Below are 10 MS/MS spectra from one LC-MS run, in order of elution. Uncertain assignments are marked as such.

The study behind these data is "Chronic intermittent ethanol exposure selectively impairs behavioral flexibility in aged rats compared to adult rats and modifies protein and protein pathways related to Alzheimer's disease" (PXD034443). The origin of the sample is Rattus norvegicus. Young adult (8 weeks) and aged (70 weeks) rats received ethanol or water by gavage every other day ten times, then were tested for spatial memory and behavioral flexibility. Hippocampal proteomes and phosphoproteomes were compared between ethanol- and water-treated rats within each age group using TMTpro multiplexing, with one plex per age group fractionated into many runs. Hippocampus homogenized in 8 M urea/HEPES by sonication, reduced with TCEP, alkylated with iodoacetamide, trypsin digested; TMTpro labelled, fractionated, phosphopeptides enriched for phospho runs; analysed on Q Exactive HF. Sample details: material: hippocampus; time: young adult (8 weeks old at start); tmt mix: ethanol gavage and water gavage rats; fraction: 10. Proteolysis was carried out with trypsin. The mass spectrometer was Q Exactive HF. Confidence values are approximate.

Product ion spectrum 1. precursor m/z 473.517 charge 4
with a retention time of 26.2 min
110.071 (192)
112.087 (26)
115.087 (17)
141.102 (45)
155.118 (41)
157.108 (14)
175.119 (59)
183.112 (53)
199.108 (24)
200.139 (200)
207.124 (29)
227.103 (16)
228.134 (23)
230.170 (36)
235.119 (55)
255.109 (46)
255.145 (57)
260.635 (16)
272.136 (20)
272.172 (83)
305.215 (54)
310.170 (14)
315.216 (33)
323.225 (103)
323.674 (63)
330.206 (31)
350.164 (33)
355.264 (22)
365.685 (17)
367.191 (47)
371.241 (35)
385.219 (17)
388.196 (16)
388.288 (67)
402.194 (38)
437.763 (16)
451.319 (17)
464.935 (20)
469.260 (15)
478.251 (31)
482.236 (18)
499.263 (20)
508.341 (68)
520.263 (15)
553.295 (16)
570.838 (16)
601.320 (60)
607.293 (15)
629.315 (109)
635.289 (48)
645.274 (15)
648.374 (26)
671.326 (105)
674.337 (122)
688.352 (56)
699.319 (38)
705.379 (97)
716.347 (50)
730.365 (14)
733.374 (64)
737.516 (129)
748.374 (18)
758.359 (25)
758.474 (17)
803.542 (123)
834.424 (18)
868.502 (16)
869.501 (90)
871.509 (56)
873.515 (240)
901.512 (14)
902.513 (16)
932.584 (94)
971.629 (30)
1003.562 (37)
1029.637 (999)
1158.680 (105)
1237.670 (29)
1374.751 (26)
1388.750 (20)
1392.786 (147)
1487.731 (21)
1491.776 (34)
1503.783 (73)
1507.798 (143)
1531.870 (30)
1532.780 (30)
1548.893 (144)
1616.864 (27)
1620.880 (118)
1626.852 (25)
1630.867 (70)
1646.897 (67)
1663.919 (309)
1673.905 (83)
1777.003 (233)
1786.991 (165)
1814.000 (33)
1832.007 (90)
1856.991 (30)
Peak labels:
- 175.119: y1+ +R
- 272.172: y2+ +P
- 371.241: y3+ +V
- 803.542: y4+ +K[TMTpro]
- 932.584: y5+ +E
- 1029.637: y6+ +P
- 1158.680: y7+ +E
- 648.374: y8++ +H
- 1392.786: y9+ +P
- 464.935: y9+++
- 1548.893: y10+ +R
- 1663.919: y11+ +D
- 1777.003: y12+ +L
- 228.134: b2+ +NL
- 499.263: b4+ +DR
- 733.374: b6+ +PH
- 367.191: b6++
- 157.108: y1-H2O+
- 255.145: y2-NH3+
- 570.838: y7-H2O++
- 1531.870: y10-NH3+
- 1646.897: y11-NH3+
- 482.236: b4-NH3+
- 716.347: b6-NH3+
- 1503.783: b10-NH3+
- 200.139: a2+
- 705.379: a6+
- 469.260: precursor-NH3++++
- 199.108: internal-EP-CO
- 207.124: internal-PH-CO
- 227.103: internal-EP
- 235.119: internal-PH
- 272.136: internal-DR
- 385.219: internal-LDR
- 520.263: internal-RPHE
- 758.474: internal-PEK[TMTpro]V
- 110.071: immonium H
- 112.087: immonium R-NH3
- 305.215: cleaved tag
Likeliest peptide: NLDRPHEPEK[TMTpro]VPR, probability 99%
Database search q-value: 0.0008
Residues whose order the peaks leave open: none

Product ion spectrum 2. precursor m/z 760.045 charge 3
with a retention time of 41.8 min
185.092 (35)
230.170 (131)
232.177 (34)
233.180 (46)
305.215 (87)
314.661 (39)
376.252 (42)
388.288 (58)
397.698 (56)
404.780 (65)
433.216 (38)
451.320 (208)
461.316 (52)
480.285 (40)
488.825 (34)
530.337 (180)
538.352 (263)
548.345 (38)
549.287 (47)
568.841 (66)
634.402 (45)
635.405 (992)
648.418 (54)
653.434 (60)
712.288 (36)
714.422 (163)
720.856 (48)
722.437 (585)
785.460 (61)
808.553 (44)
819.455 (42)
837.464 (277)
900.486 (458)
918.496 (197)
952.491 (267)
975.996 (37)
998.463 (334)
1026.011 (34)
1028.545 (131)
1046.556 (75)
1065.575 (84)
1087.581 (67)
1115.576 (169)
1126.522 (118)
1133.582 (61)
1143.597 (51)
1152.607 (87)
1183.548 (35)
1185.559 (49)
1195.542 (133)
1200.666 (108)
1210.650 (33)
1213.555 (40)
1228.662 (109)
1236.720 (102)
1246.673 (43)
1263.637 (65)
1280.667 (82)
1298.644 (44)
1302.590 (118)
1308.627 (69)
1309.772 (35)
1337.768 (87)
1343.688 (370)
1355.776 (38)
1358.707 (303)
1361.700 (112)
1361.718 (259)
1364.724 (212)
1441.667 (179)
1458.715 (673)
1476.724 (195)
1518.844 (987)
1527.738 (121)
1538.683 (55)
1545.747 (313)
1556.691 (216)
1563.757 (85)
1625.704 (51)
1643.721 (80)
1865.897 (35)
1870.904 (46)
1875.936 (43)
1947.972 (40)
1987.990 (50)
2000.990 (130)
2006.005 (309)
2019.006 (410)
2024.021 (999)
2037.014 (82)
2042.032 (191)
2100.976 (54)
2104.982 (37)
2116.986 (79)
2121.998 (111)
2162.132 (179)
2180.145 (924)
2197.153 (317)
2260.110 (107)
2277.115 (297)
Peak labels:
- 451.320: y1+ +K[TMTpro]
- 538.352: y2+ +S
- 635.405: y3+ +P
- 722.437: y4+ +S
- 837.464: y5+ +D
- 952.491: y6+ +D
- 1065.575: y7+ +L
- 1152.607: y8+ +S
- 1280.667: y9+ +Q
- 461.316: b1+ +[TMTpro]-R
- 314.661: b2++ +S[Phospho]
- 998.463: b6+
- 1126.522: b7+ +Q
- 1213.555: b8+ +S
- 1441.667: b10+ +LD
- 1556.691: b11+ +D
- 1643.721: b12+ +S
- 819.455: y5-H2O+
- 1263.637: y9-NH3+
- 530.337: b2-H3PO4+
- 714.422: b4-H3PO4+
- 397.698: b4-H2O++
- 785.460: b5-H3PO4+
- 433.216: b5-H2O++
- 900.486: b6-H3PO4+
- 1028.545: b7-H3PO4+
- 1115.576: b8-H3PO4+
- 1195.542: b8-H2O+
- 1228.662: b9-H3PO4+
- 1308.627: b9-H2O+
- 1343.688: b10-H3PO4+
- 1458.715: b11-H3PO4+
- 1538.683: b11-H2O+
- 1545.747: b12-H3PO4+
- 1625.704: b12-H2O+
- 1185.559: a8+
- 185.092: internal-PS
- 305.215: cleaved tag
Likeliest peptide: [TMTpro]-RS[Phospho]PSADQSLDDSPSK[TMTpro], probability 55% or [TMTpro]-RSPS[Phospho]ADQSLDDSPSK[TMTpro], probability 40%
The peaks do not settle the modification site.

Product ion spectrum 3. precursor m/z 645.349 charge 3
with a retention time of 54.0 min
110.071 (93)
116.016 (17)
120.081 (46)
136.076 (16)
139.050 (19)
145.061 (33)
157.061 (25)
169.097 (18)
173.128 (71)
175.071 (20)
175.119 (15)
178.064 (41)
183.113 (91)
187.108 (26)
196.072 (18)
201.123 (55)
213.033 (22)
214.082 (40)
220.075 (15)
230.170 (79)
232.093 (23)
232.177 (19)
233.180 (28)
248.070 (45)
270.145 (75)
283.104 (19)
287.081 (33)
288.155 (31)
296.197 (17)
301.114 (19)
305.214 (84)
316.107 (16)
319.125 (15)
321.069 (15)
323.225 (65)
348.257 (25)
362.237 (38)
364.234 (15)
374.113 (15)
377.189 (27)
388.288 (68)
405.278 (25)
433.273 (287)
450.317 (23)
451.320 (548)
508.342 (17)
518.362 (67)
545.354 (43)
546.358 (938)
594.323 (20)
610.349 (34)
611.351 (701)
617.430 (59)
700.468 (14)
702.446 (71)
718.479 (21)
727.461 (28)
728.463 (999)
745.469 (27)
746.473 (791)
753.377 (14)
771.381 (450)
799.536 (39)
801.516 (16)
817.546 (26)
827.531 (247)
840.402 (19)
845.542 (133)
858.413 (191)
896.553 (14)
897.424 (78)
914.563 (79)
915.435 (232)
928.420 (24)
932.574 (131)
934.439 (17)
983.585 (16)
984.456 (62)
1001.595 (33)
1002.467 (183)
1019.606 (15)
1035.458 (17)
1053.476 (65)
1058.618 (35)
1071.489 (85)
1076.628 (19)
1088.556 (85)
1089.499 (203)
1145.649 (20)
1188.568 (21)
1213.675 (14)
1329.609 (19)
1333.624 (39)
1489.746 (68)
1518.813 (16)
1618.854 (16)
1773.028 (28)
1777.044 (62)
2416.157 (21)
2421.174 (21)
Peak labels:
- 451.320: y1+ +K[TMTpro]
- 611.351: y2+ +C[Carbamidomethyl]
- 771.381: y3+ +C[Carbamidomethyl]
- 858.413: y4+ +S
- 915.435: y5+ +G
- 1002.467: y6+ +S
- 1089.499: y7+ +S
- 1188.568: y8+ +V
- 362.237: b1+ +[TMTpro]-G
- 433.273: b2+ +A
- 546.358: b3+ +I
- 746.473: b5+ +VT
- 845.542: b6+ +V
- 932.574: b7+ +S
- 1019.606: b8+ +S
- 1076.628: b9+ +G
- 594.323: y2-NH3+
- 840.402: y4-H2O+
- 897.424: y5-H2O+
- 984.456: y6-H2O+
- 1071.489: y7-H2O+
- 728.463: b5-H2O+
- 827.531: b6-H2O+
- 914.563: b7-H2O+
- 1001.595: b8-H2O+
- 1058.618: b9-H2O+
- 1145.649: b10-H2O+
- 405.278: a2+
- 518.362: a3+
- 718.479: a5+
- 817.546: a6+
- 145.061: internal-SG
- 157.061: internal-SS-H2O
- 169.097: internal-VS-H2O
- 173.128: internal-VT-CO
- 175.071: internal-SS
- 183.113: internal-VT-H2O
- 187.108: internal-VS
- 201.123: internal-VT
- 214.082: internal-SSG-H2O
- 220.075: internal-SC[Carbamidomethyl]-CO
- 232.093: internal-SSG
- 248.070: internal-SC[Carbamidomethyl]
- 270.145: internal-TVS-H2O
- 288.155: internal-TVS
- 319.125: internal-SSGS
- 321.069: internal-C[Carbamidomethyl]C[Carbamidomethyl]
- 305.214: cleaved tag
Likeliest peptide: [TMTpro]-GAIVTVSSGSC[Carbamidomethyl]C[Carbamidomethyl]K[TMTpro], probability 99%
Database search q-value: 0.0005
Residues whose order the peaks leave open: V4-T5

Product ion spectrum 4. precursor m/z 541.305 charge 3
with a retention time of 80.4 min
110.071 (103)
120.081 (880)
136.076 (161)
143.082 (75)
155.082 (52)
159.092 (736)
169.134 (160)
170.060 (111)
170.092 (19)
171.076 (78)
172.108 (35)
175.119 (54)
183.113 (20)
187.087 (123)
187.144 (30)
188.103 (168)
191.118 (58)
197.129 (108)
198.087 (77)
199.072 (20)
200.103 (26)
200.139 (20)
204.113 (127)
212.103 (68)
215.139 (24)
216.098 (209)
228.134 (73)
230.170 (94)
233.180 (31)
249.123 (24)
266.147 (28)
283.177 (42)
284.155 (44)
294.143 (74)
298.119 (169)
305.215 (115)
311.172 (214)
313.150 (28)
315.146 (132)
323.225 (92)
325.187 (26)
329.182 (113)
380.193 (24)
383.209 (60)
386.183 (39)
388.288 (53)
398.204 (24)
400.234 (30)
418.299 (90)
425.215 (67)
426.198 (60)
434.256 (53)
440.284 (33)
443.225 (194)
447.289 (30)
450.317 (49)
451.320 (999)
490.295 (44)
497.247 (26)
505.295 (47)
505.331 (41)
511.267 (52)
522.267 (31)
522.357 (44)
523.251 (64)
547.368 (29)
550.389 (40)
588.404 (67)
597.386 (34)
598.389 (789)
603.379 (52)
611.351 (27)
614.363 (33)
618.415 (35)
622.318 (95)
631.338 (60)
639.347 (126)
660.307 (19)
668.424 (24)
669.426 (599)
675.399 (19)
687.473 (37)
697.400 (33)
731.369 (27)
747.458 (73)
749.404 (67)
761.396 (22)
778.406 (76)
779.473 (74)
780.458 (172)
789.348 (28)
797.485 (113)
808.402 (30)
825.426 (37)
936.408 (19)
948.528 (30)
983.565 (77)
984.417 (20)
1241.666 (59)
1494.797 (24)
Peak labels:
- 451.320: y1+ +K[TMTpro]
- 598.389: y2+ +F
- 669.426: y3+ +A
- 797.485: y4+ +Q
- 983.565: y5+ +W
- 216.098: b2+ +NT
- 329.182: b3+ +L
- 443.225: b4+ +N
- 639.347: b6+ +PV
- 825.426: b7+ +W
- 779.473: y4-H2O+
- 780.458: y4-NH3+
- 198.087: b2-H2O+
- 199.072: b2-NH3+
- 311.172: b3-H2O+
- 425.215: b4-H2O+
- 426.198: b4-NH3+
- 522.267: b5-H2O+
- 523.251: b5-NH3+
- 622.318: b6-NH3+
- 808.402: b7-NH3+
- 188.103: a2+
- 611.351: a6+
- 169.134: internal-PV-CO
- 172.108: internal-QA-CO
- 187.144: internal-TL-CO
- 197.129: internal-PV
- 200.103: internal-QA
- 200.139: internal-LN-CO
- 212.103: internal-NP
- 215.139: internal-TL
- 228.134: internal-LN
- 315.146: internal-WQ
- 325.187: internal-LNP
- 383.209: internal-PVW
- 386.183: internal-WQA
- 497.247: internal-NPVW
- 511.267: internal-PVWQ
- 120.081: immonium F
- 159.092: immonium W
- 305.215: cleaved tag
Likeliest peptide: NTLNPVWQAFK[TMTpro], probability 99%
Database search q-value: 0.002
Residues whose order the peaks leave open: N1-T2, P5-V6

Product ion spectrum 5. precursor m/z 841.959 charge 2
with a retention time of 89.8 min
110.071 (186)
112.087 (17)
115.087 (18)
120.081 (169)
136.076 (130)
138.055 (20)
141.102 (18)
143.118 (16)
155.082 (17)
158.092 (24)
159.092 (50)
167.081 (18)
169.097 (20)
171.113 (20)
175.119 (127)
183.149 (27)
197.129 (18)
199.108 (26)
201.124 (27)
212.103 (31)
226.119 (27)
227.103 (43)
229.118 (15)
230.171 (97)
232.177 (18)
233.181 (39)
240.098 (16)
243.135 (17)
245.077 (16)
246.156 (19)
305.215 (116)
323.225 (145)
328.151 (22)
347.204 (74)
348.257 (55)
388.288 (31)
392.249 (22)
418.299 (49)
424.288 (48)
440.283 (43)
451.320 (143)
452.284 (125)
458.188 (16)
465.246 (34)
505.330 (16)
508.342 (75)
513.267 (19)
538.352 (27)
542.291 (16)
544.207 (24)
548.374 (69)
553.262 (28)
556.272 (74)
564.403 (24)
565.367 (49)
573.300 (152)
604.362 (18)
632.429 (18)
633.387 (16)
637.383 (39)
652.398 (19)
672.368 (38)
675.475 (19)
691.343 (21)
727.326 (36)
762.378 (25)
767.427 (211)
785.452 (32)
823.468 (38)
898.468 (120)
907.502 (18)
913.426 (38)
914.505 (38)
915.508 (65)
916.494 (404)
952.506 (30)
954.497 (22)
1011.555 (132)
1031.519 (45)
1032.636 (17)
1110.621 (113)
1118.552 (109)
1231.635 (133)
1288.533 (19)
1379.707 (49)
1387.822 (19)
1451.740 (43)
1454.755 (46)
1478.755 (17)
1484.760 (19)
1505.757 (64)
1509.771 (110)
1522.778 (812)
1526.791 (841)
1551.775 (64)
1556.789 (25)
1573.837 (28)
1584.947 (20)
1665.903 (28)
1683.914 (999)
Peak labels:
- 175.119: y1+ +R
- 246.156: y2+ +A
- 347.204: y3+ +T
- 573.300: y5+ +PE
- 672.368: y6+ +V
- 785.452: y7+ +L
- 916.494: y8+ +M
- 1031.519: y9+ +D
- 1118.552: y10+ +S
- 1231.635: y11+ +L
- 452.284: b1+ +[TMTpro]-F
- 565.367: b2+ +L
- 652.398: b3+ +S
- 767.427: b4+ +D
- 898.468: b5+ +M
- 1011.555: b6+ +L
- 1110.621: b7+ +V
- 158.092: y1-NH3+
- 556.272: y5-NH3+
- 424.288: a1+
- 328.151: internal-PET
- 112.087: immonium R-NH3
- 120.081: immonium F
- 305.215: cleaved tag
Likeliest peptide: [TMTpro]-FLSDMLVPETAR, probability 99%
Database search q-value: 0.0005
Residues whose order the peaks leave open: P8-E9

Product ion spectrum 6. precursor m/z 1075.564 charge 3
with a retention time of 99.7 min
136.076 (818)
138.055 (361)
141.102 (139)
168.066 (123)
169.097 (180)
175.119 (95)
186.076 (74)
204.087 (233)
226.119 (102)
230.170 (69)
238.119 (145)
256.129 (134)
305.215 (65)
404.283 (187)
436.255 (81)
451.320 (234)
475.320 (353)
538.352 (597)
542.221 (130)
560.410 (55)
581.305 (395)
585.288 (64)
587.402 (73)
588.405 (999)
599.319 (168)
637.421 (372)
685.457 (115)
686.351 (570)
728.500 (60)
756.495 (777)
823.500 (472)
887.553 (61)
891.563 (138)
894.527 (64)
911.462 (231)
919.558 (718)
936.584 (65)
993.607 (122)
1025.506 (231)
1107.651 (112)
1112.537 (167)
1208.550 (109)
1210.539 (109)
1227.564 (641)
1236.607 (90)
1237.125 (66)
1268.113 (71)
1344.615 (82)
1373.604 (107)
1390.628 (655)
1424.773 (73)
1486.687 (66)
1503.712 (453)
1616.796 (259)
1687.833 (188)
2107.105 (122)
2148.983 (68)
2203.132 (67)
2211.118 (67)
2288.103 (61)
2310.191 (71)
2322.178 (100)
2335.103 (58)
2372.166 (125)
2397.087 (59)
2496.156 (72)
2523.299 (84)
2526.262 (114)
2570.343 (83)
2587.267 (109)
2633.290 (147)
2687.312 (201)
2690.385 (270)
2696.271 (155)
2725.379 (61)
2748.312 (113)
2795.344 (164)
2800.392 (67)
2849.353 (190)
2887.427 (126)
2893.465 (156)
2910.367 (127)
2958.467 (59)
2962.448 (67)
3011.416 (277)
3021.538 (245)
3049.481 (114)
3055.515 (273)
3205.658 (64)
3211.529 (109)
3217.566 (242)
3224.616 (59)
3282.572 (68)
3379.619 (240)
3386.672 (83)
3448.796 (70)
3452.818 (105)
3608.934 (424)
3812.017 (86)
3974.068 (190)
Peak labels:
- 451.320: y1+ +K[TMTpro]
- 538.352: y2+ +S
- 637.421: y3+ +V
- 823.500: y4+ +W
- 936.584: y5+ +L
- 993.607: y6+ +G
- 1107.651: y7+ +N
- 1424.773: y10+ +STE
- 436.255: b1+ +[TMTpro]-M
- 599.319: b2+ +Y
- 686.351: b3+ +S
- 911.462: b5+ +PQ
- 1025.506: b6+ +N
- 1112.537: b7+ +S
- 1227.564: b8+ +D
- 1390.628: b9+ +Y
- 1503.712: b10+ +L
- 1616.796: b11+ +L
- 1687.833: b12+ +A
- 919.558: y5-NH3+
- 581.305: b2-H2O+
- 1210.539: b8-NH3+
- 1373.604: b9-NH3+
- 1486.687: b10-NH3+
- 226.119: internal-PQ
- 542.221: internal-PQNSD
- 136.076: immonium Y
- 305.215: cleaved tag
Likeliest peptide: [TMTpro]-MYSPQNSDYLLALSTENGLWVSK[TMTpro], probability 99%
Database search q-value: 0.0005
Residues whose order the peaks leave open: P4-Q5, S14-E16

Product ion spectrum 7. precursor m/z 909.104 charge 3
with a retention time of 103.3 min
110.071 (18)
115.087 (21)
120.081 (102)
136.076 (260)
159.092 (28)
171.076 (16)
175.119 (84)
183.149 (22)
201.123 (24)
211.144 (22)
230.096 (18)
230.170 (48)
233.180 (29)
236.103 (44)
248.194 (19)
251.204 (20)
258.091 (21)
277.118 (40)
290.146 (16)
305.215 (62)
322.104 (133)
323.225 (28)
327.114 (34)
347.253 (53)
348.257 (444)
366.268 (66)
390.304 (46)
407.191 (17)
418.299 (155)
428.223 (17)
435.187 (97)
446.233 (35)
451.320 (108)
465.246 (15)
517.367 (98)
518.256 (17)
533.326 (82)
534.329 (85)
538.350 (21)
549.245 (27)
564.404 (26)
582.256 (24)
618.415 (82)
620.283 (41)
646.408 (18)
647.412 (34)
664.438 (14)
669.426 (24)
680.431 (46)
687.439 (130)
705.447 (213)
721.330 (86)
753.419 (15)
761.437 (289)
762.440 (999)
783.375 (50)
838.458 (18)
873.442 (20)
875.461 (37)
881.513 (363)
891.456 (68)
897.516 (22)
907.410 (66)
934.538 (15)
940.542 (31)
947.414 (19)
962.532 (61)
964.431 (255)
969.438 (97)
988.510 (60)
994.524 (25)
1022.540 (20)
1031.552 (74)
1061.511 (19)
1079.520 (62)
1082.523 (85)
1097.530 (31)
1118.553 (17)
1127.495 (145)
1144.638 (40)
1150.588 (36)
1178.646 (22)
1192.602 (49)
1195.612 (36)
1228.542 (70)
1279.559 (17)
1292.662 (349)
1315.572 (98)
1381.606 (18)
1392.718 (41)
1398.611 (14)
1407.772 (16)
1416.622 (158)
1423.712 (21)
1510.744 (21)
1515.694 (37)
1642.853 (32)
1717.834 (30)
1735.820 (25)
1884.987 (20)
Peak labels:
- 175.119: y1+ +R
- 290.146: y2+ +D
- 518.256: y4+ +VE
- 783.375: y6+ +HQ
- 969.438: y8+ +GE
- 1082.523: y9+ +I
- 1195.612: y10+ +L
- 1292.662: y11+ +P
- 1423.712: y12+ +M
- 1510.744: y13+ +S
- 418.299: b1+ +[TMTpro]-I
- 390.304: a1+
- 110.071: immonium H
- 120.081: immonium F
- 305.215: cleaved tag
Likeliest peptide: [TMTpro]-IFEVM[Oxidation]DC[Carbamidomethyl]SMPLIGEHQVEDR, probability 85%
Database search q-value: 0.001
Residues whose order the peaks leave open: F2-C7, G13-E14, H15-Q16, V17-E18

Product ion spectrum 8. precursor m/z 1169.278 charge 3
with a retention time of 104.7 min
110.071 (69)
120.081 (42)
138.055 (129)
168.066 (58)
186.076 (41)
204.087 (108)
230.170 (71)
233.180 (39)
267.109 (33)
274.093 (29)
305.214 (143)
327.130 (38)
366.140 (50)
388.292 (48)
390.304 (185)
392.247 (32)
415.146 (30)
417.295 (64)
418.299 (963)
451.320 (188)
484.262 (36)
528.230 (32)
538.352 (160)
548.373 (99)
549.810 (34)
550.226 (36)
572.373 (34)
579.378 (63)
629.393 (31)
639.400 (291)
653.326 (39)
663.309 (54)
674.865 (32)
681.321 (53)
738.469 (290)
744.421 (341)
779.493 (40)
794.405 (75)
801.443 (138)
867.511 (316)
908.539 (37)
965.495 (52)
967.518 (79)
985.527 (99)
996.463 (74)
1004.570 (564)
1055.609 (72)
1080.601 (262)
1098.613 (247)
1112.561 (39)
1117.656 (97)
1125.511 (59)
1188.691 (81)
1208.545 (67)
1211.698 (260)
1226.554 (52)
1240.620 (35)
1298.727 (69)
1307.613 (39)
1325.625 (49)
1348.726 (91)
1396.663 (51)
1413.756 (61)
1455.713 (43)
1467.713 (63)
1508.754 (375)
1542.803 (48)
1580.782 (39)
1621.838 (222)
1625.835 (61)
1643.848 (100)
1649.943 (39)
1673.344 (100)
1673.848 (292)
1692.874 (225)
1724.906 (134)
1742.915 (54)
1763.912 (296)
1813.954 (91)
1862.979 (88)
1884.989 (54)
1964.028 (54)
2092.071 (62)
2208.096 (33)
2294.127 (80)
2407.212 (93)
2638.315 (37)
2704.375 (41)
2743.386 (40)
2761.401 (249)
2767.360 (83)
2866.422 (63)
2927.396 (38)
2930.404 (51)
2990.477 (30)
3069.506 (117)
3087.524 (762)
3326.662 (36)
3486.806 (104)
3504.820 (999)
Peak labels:
- 451.320: y1+ +K[TMTpro]
- 538.352: y2+ +S
- 639.400: y3+ +T
- 738.469: y4+ +V
- 867.511: y5+ +E
- 1004.570: y6+ +H
- 1117.656: y7+ +L
- 1188.691: y8+ +A
- 1348.726: y9+ +C[Carbamidomethyl]
- 674.865: y9++
- 1508.754: y10+ +C[Carbamidomethyl]
- 1621.838: y11+ +I
- 1692.874: y12+ +A
- 1763.912: y13+ +A
- 1862.979: y14+ +V
- 1964.028: y15+ +T
- 2208.096: y17+ +DE
- 418.299: b1+ +[TMTpro]-L
- 572.373: b3+ +PG
- 629.393: b4+ +G
- 744.421: b5+ +N[Deamidated]
- 801.443: b6+ +G
- 985.527: b8+ +PS
- 1098.613: b9+ +I
- 1211.698: b10+ +L
- 1298.727: b11+ +S
- 1413.756: b12+ +D
- 1542.803: b13+ +E
- 1643.848: b14+ +T
- 1742.915: b15+ +V
- 1813.954: b16+ +A
- 1884.989: b17+ +A
- 967.518: b8-H2O+
- 1080.601: b9-H2O+
- 1625.835: b14-H2O+
- 1724.906: b15-H2O+
- 390.304: a1+
- 267.109: internal-HE
- 327.130: internal-PGGN[Deamidated]
- 110.071: immonium H
- 305.214: cleaved tag
Likeliest peptide: [TMTpro]-LPGGN[Deamidated]GPSILSDETVAAIC[Carbamidomethyl]C[Carbamidomethyl]ALHEVTSK[TMTpro], probability 99%
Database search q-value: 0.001
Residues whose order the peaks leave open: P2-G3, P7-S8

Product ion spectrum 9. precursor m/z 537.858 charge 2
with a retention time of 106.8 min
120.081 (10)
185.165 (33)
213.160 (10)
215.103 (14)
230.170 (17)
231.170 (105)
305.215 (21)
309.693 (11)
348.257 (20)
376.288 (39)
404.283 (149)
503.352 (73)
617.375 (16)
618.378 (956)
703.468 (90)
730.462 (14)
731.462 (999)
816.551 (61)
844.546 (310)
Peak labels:
- 231.170: y2+ +VI
- 404.283: b1+ +[TMTpro]-V
- 503.352: b2+ +V
- 618.378: b3+ +D
- 731.462: b4+ +L
- 844.546: b5+ +L
- 213.160: y2-H2O+
- 376.288: a1+
- 703.468: a4+
- 816.551: a5+
- 215.103: internal-VD
- 305.215: cleaved tag
Likeliest peptide: [TMTpro]-VVDLLVI, probability 98%
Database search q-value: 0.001
Residues whose order the peaks leave open: V6-I7

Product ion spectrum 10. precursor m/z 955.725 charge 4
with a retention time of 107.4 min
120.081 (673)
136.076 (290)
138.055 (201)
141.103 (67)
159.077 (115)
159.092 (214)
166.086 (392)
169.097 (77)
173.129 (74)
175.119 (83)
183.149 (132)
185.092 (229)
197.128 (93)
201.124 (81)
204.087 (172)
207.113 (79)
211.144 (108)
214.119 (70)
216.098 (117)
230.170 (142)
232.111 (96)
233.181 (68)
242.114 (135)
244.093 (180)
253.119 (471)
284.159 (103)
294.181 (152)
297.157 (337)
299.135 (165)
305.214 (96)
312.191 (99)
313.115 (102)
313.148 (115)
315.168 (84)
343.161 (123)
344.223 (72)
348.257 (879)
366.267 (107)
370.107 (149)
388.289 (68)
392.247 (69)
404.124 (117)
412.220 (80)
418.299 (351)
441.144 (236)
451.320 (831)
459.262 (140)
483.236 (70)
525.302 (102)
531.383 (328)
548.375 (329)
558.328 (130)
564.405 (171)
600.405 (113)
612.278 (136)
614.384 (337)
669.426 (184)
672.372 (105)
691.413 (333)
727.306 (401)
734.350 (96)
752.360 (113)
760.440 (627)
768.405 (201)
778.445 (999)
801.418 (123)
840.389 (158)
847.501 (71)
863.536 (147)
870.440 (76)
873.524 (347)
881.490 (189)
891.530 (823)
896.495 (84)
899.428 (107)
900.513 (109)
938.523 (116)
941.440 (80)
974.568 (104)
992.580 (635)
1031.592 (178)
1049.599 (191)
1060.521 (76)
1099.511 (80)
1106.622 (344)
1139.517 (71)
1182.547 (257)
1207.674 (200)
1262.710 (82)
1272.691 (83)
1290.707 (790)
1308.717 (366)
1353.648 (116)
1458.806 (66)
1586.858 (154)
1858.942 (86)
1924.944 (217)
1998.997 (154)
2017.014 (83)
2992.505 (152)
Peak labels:
- 166.086: y1+ +F
- 253.119: y2+ +S
- 418.299: b1+ +[TMTpro]-L
- 531.383: b2+ +L
- 691.413: b3+ +C[Carbamidomethyl]
- 778.445: b4+ +S
- 891.530: b5+ +I
- 992.580: b6+ +T
- 1049.599: b7+ +G
- 1106.622: b8+ +G
- 1207.674: b9+ +T
- 1308.717: b10+ +T
- 760.440: b4-H2O+
- 873.524: b5-H2O+
- 974.568: b6-H2O+
- 1031.592: b7-H2O+
- 1290.707: b10-H2O+
- 1458.806: b12-H2O+
- 1586.858: b13-H2O+
- 2017.014: b16-H2O+
- 863.536: a5+
- 141.103: internal-PA-CO
- 159.077: internal-TG
- 169.097: internal-PA
- 173.129: internal-SI-CO
- 183.149: internal-PL-CO
- 201.124: internal-SI
- 211.144: internal-PL
- 214.119: internal-VN
- 216.098: internal-TGG
- 244.093: internal-NE
- 294.181: internal-TPL-H2O
- 297.157: internal-PAQ
- 312.191: internal-TPL
- 343.161: internal-VNE
- 404.124: internal-NEC[Carbamidomethyl]
- 459.262: internal-PLTF
- 483.236: internal-PAQW
- 558.328: internal-PLTFV
- 612.278: internal-PAQWE
- 672.372: internal-PLTFVN
- 727.306: internal-PAQWED
- 120.081: immonium F
- 159.092: immonium W
- 305.214: cleaved tag
Likeliest peptide: [TMTpro]-LLC[Carbamidomethyl]SITGGTTPAQWEDITGTTPLTFVNEC[Carbamidomethyl]VSF, probability 90%
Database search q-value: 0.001
Residues whose order the peaks leave open: P11-V30